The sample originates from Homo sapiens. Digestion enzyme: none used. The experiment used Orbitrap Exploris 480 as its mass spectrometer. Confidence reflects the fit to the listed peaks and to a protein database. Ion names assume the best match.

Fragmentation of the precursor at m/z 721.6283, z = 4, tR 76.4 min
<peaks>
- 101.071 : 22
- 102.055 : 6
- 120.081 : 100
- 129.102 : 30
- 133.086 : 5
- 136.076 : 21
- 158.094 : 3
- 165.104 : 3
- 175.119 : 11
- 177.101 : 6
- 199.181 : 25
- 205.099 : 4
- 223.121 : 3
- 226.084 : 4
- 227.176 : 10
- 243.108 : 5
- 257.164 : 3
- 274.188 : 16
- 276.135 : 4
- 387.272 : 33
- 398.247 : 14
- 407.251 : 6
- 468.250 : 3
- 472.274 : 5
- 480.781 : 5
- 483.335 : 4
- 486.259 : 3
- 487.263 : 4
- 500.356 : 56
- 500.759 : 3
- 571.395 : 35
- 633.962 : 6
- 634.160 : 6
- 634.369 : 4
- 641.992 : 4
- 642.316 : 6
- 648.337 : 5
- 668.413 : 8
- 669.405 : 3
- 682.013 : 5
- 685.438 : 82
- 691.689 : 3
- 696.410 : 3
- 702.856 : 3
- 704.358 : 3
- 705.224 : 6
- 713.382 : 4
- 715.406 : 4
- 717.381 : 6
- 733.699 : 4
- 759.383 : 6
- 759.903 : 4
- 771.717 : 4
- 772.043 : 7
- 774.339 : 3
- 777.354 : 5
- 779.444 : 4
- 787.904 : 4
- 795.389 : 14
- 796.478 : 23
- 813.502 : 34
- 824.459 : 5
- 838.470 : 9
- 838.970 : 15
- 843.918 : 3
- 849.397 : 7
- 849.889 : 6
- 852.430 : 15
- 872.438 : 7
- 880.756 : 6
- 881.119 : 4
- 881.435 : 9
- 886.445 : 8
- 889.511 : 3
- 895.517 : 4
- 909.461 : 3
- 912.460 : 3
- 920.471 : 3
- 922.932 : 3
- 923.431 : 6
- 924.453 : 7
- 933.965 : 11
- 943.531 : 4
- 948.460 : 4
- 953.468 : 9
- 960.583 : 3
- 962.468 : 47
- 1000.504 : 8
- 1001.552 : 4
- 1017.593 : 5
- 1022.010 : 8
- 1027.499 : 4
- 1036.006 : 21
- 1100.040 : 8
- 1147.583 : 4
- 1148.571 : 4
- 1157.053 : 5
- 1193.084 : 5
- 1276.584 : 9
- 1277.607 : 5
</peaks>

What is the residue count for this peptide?
A total of 24 residues.

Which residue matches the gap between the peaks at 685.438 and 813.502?
A residue mass of 128.059, that of glutamine (Q), matches the observed gap of 128.064.

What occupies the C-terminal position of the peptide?
R, arginine.

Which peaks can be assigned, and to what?
175.12: y1+ +R, 274.19: y2+ +V, 387.27: y3+ +I, 500.36: y4+ +L, 571.40: y5+ +A, 685.44: y6+ +N, 813.50: y7+ +Q, 407.25: y7++, 480.78: y8++ +F, 1017.59: y9+ +G, 886.45: y22+++, 227.18: b2+ +LI, 483.34: b4+ +KQ, 872.44: b7+ +NC(cam)D, 1000.50: b8+ +Q, 1276.58: b10+ +FE, 702.86: b11++ +K, 759.38: b12++ +L, 787.90: b13++ +G, 852.43: b14++ +E, 933.97: b15++ +Y, 962.47: b16++ +G, 641.99: b16+++, 1036.01: b17++ +F, 1100.04: b18++ +Q, 733.70: b18+++, 1157.05: b19++ +N, 771.72: b19+++, 795.39: b20+++ +A, 158.09: y1-NH3+, 257.16: y2-NH3+, 668.41: y6-NH3+, 796.48: y7-NH3+, 943.53: y8-NH3+, 472.27: y8-NH3++, 843.92: b14-NH3++, 953.47: b16-H2O++, 1027.50: b17-NH3++, 199.18: a2+, 717.38: precursor-NH3++++, 177.10: int(GF-CO), 205.10: int(GF), 243.11: int(QN), 276.14: int(QF), 101.07: Imm-Q, 102.06: Imm-E, 120.08: Imm-F, 136.08: Imm-Y

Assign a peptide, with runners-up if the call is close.
LIKQNC(cam)DQFEKLGEYGFQNALIVR (0.99)

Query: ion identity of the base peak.
m/z: 120.081 | Ion: Imm-F | Description: the immonium ion of phenylalanine

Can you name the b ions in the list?
b2, b4, b7, b8, b10, b11, b12, b13, b14, b15, b16, b17, b18, b19 and b20.

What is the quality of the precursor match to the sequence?
Theory gives m/z 721.6260; the error is then +3.2 ppm.